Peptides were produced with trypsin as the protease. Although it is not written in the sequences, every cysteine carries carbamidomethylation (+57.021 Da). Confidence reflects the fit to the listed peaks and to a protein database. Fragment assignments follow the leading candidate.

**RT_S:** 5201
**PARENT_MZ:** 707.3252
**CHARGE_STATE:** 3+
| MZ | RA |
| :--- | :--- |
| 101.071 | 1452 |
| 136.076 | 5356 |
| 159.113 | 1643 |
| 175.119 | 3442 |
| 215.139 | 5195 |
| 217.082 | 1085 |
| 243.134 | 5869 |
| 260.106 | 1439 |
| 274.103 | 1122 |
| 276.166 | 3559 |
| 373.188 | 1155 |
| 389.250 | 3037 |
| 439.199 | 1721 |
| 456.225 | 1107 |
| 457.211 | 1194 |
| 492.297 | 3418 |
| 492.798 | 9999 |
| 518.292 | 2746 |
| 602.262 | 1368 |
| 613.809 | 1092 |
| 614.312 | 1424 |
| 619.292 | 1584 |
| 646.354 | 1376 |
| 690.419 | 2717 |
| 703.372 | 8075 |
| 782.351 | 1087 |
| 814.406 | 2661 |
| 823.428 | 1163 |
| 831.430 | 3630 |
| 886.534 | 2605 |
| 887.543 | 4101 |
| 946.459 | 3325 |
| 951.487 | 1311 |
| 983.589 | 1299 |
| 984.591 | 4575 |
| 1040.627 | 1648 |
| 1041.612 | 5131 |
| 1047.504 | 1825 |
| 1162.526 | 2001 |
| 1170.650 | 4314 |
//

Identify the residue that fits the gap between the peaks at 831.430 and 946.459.
The peaks are 115.029 apart, matching aspartate (D) with residue mass 115.027.

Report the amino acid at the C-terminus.
Arginine [R].

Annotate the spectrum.
* 175.119 = y1
* 276.166 = y2
* 389.250 = y3
* 518.292 = y4
* 646.354 = y5
* 703.372 = y6
* 831.430 = y7
* 946.459 = y8
* 1047.504 = y9
* 1162.526 = y10
* 260.106 = b2
* 373.188 = b3
* 814.406 = y7-NH3
* 456.225 = b4-H2O
* 457.211 = b4-NH3
* 619.292 = b5-H2O
* 782.351 = b6-H2O
* 101.071 = a1
* 215.139 = internal LT
* 217.082 = internal DT
* 243.134 = internal EL
* 274.103 = internal SAD
* 136.076 = immonium Y

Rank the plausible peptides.
* QMLTYYSADTDQGQELTR, near certain, 99%

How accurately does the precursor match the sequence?
The expected m/z is 707.3249, making the error +0.5 ppm.